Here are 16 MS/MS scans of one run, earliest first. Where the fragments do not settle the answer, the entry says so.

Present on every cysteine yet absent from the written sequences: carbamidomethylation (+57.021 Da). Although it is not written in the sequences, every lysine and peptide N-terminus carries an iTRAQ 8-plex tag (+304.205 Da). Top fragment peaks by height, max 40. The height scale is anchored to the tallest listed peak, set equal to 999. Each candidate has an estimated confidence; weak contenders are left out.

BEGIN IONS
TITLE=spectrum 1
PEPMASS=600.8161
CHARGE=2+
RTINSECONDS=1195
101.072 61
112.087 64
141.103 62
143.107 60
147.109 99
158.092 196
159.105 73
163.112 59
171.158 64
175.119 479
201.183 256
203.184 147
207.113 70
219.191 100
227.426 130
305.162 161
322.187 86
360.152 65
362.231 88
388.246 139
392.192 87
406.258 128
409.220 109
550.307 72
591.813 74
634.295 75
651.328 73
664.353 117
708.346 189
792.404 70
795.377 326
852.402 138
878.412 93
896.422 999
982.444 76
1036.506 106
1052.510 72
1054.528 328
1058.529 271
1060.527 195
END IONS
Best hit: TSGNQSFR - highly likely
Modifications: only the fixed ones
Monoisotopic mass: 1199.6202 Da
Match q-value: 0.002
Ion assignments: 175.119 (y1); 322.187 (y2); 409.220 (y3); 651.328 (y5); 708.346 (y6); 795.377 (y7); 406.258 (b1); 550.307 (b3); 664.353 (b4); 792.404 (b5); 158.092 (y1-NH3); 305.162 (y2-NH3); 392.192 (y3-NH3); 634.295 (y5-NH3); 591.813 (p-H2O++); 101.072 (immonium Q); 112.087 (immonium R-NH3)

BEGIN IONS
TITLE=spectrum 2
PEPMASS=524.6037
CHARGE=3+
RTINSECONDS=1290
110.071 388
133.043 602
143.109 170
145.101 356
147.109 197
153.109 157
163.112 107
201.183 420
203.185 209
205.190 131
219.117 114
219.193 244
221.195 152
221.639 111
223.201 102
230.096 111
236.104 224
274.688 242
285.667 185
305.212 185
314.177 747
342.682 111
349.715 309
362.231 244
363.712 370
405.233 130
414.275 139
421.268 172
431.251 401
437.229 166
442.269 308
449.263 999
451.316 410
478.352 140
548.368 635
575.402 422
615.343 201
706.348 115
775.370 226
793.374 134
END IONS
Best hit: GSPCSACPK - highly likely
Modifications: only the fixed ones
Monoisotopic mass: 1570.8057 Da
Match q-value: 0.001
Ion assignments: 451.316 (y1); 548.368 (y2); 274.688 (y2++); 362.231 (b1); 449.263 (b2); 706.348 (b4); 793.374 (b5); 431.251 (b2-H2O); 775.370 (b5-H2O); 421.268 (a2); 133.043 (immonium C(cam)); 305.212 (intact tag)

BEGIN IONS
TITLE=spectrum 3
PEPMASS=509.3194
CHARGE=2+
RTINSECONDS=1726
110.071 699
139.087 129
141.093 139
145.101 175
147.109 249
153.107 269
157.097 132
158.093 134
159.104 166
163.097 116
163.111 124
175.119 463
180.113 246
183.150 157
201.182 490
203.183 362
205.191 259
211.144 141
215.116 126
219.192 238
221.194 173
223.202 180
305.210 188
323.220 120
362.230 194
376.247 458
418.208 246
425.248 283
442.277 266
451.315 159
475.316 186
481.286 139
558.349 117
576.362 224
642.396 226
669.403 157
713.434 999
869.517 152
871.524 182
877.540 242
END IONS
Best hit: no peptide assigned

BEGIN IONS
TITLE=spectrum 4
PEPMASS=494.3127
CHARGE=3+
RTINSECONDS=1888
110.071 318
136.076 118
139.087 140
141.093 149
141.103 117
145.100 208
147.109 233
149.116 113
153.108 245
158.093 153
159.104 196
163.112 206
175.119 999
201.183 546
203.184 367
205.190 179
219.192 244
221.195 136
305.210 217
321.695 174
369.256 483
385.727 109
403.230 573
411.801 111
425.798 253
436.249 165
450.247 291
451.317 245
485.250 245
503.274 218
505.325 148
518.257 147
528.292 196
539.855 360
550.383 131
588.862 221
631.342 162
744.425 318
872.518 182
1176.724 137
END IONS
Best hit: KLIDVER - highly likely
Modifications: only the fixed ones
Monoisotopic mass: 1479.9234 Da
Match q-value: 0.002
Ion assignments: 175.119 (y1); 403.230 (y3); 518.257 (y4); 631.342 (y5); 744.425 (y6); 369.256 (b1++); 425.798 (b2++); 539.855 (b4++); 158.093 (y1-NH3); 305.210 (intact tag)

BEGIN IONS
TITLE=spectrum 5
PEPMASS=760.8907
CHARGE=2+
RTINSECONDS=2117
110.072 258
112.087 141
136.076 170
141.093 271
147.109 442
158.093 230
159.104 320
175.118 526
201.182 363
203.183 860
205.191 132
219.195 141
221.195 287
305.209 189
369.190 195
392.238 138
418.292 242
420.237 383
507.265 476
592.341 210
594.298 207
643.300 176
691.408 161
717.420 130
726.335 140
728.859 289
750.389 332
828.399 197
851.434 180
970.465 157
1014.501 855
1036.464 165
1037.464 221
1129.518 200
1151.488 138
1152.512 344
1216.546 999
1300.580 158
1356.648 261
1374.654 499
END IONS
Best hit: no confident match

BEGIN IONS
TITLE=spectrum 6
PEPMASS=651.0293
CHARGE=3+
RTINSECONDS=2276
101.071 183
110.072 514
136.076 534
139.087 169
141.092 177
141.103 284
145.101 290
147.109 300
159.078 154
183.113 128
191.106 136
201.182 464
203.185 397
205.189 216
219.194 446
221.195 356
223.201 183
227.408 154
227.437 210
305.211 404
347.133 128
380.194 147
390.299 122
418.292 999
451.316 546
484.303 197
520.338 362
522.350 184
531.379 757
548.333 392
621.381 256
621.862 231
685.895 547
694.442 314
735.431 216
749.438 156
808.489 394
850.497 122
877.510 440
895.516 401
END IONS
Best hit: not identified

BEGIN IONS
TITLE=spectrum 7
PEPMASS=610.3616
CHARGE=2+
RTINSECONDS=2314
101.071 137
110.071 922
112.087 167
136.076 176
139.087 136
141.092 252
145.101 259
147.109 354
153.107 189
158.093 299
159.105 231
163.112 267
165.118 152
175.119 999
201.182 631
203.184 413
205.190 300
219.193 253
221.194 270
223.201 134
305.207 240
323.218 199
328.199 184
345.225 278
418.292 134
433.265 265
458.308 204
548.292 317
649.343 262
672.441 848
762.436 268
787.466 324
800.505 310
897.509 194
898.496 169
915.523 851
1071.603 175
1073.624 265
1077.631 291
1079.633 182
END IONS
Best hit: QDTLIGLR - more likely than not
Ion assignments: 175.119 (y1); 345.225 (y3); 458.308 (y4); 672.441 (y6); 787.466 (y7); 433.265 (b1); 548.292 (b2); 649.343 (b3); 762.436 (b4); 158.093 (y1-NH3); 328.199 (y3-NH3); 915.523 (b6-NH3); 101.071 (immonium Q); 112.087 (immonium R-NH3)

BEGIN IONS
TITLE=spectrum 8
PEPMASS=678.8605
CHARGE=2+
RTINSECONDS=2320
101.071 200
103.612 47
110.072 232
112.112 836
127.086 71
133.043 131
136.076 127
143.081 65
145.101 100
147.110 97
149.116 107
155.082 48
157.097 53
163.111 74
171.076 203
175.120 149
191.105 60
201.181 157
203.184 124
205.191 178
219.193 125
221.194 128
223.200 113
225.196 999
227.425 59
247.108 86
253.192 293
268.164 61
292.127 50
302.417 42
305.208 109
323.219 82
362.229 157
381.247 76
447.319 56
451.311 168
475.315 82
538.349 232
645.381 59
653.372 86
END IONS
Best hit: no reliable match

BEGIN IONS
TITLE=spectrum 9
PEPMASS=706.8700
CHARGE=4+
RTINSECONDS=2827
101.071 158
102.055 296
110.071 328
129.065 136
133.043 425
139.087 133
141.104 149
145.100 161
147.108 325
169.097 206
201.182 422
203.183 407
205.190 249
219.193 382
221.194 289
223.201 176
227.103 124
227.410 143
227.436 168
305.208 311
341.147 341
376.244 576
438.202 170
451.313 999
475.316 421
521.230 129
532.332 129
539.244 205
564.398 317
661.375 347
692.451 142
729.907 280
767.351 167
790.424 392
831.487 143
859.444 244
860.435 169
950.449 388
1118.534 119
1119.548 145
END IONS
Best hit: AVGEECPAFTPPGGETLDQLK - almost certain
Modifications: only the fixed ones
Monoisotopic mass: 2823.4574 Da
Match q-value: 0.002
Ion assignments: 451.313 (y1); 564.398 (y2); 692.451 (y3); 729.907 (y11++); 376.244 (b1); 475.316 (b2); 532.332 (b3); 661.375 (b4); 790.424 (b5); 950.449 (b6); 1118.534 (b8); 539.244 (internal-PPGGET); 101.071 (immonium Q); 102.055 (immonium E); 133.043 (immonium C(cam)); 305.208 (intact tag)

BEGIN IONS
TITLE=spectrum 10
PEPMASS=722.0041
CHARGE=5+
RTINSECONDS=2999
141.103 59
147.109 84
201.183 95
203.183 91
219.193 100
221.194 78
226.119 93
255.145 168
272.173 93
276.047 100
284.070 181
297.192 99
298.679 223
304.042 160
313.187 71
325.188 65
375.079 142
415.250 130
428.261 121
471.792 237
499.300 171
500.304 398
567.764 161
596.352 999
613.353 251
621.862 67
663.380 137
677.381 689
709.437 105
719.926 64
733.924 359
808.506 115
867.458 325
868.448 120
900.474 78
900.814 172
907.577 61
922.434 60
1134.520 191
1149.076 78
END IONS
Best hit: no confident match

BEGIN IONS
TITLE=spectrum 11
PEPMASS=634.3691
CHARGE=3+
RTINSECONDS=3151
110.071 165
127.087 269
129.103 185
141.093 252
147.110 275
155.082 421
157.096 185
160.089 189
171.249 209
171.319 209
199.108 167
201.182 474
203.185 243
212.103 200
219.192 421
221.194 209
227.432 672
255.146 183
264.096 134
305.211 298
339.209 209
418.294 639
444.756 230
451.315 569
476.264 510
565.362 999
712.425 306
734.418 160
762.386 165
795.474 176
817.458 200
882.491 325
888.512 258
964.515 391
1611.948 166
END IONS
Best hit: LFFTSIPGGPEK - highly likely
Modifications: only the fixed ones
Monoisotopic mass: 1900.0920 Da
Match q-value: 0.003
Ion assignments: 451.315 (y1); 339.209 (y3++); 888.512 (y6); 444.756 (y6++); 418.294 (b1); 565.362 (b2); 712.425 (b3); 795.474 (b4-H2O); 882.491 (b5-H2O); 212.103 (internal-PGG); 305.211 (intact tag)

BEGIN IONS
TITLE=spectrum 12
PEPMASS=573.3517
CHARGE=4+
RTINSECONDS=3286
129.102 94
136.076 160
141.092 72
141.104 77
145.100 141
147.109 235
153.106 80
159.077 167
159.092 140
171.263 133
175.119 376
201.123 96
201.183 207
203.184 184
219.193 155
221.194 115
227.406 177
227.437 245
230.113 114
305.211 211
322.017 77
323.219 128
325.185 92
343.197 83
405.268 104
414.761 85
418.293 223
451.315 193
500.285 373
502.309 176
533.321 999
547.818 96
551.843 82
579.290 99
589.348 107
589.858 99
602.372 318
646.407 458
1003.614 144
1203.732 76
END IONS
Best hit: IDLVTGAITVAKPLDR - almost certain
Modifications: only the fixed ones
Monoisotopic mass: 2289.3881 Da
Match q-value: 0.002
Ion assignments: 175.119 (y1); 500.285 (y4); 1003.614 (y6); 502.309 (y6++); 551.843 (y7++); 1203.732 (y8); 602.372 (y8++); 418.293 (b1); 533.321 (b2); 646.407 (b3); 159.077 (internal-TG); 201.123 (internal-VT); 230.113 (internal-TGA); 343.197 (internal-TGAI); 305.211 (intact tag)

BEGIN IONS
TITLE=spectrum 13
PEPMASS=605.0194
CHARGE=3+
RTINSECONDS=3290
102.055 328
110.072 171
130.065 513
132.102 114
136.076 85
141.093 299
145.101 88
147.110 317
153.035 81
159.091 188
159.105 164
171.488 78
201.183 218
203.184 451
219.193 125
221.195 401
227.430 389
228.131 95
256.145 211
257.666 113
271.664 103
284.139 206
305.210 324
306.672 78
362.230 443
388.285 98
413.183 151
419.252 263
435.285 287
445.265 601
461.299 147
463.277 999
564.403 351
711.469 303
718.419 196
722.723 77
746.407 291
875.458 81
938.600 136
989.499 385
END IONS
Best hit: none found

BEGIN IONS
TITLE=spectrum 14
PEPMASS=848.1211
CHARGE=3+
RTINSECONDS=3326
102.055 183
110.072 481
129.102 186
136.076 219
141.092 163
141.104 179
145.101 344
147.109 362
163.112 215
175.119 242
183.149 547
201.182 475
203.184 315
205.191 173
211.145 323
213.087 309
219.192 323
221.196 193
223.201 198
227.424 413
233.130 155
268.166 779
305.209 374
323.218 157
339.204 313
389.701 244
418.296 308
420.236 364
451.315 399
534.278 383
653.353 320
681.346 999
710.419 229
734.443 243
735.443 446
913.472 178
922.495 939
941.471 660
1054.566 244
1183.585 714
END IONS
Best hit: DNFPYLEPLGAVPDMQK - highly likely
Modifications: only the fixed ones
Monoisotopic mass: 2541.3399 Da
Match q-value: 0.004
Ion assignments: 451.315 (y1); 710.419 (y3); 922.495 (y5); 420.236 (b1); 534.278 (b2); 681.346 (b3); 941.471 (b5); 1183.585 (b7); 653.353 (a3); 268.166 (internal-PLG); 102.055 (immonium E); 136.076 (immonium Y); 305.209 (intact tag)

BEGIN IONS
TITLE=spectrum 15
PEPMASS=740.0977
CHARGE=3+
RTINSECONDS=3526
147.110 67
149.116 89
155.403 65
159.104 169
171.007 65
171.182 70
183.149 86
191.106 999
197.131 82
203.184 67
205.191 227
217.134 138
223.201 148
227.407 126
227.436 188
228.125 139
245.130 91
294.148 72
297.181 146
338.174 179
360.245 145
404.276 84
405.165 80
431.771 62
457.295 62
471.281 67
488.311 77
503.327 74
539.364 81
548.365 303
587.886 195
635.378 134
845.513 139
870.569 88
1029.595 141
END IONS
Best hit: not identified

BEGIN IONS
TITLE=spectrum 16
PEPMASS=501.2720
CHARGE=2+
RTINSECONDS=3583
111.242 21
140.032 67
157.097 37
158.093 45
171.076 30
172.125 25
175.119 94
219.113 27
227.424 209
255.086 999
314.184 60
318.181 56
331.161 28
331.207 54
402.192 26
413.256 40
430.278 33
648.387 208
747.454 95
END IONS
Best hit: none found

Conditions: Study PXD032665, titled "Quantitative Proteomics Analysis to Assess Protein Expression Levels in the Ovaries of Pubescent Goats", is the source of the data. This one is from Capra hircus. Ovarian proteins extracted, trypsin digested, iTRAQ labelled and pooled; Easy-nLC 1200 C18 nano-LC (60 min gradient) coupled to Orbitrap Exploris 480, nano-ESI positive, data-dependent acquisition with HCD. Sample conditions: strain: Anhui white goat; material: ovary; itraq mix: prepubertal and pubertal ovaries. The digesting enzyme was trypsin.